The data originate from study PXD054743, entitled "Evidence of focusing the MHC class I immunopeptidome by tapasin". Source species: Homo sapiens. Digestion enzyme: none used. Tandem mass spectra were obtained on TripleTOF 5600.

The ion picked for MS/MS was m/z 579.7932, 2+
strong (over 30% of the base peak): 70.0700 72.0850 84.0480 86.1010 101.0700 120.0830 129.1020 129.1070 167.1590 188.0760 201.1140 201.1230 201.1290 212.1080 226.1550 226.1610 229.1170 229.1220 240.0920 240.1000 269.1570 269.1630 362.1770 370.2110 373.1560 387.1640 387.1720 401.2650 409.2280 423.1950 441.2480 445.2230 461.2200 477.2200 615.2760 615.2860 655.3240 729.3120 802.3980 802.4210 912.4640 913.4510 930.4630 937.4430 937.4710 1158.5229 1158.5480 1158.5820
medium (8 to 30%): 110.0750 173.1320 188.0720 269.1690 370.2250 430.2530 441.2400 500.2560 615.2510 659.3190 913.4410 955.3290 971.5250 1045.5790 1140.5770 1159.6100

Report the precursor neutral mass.
It is 1157.572 Da, since (m/z − 1.00728) × 2 gives that value.

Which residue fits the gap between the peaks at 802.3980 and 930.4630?
Gap 128.0650: glutamine (Q), residue mass 128.0586.

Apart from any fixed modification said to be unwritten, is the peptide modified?
No, there is none to report.

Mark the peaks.
101.0700 (imm Q), 120.0830 (imm F), 201.1230 (a2), 229.1170 (b2), 269.1630 (y2), 370.2110 (y3), 441.2480 (y4), 802.3980 (y7), 912.4640 (y8-18), 913.4410 (y8-17), 930.4630 (y8), 1158.5820 (precursor)

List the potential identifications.
VEQFDVATHL [0.99]

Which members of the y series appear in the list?
y2, y3, y4, y7 and y8.

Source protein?
Probable U3 small nucleolar RNA-associated protein 11 (UTP11, Q9Y3A2), residues 146 to 155.

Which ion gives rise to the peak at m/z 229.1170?
The peak at m/z 229.1170 belongs to b2, i.e. the first 2 residues (VE), charge 1+.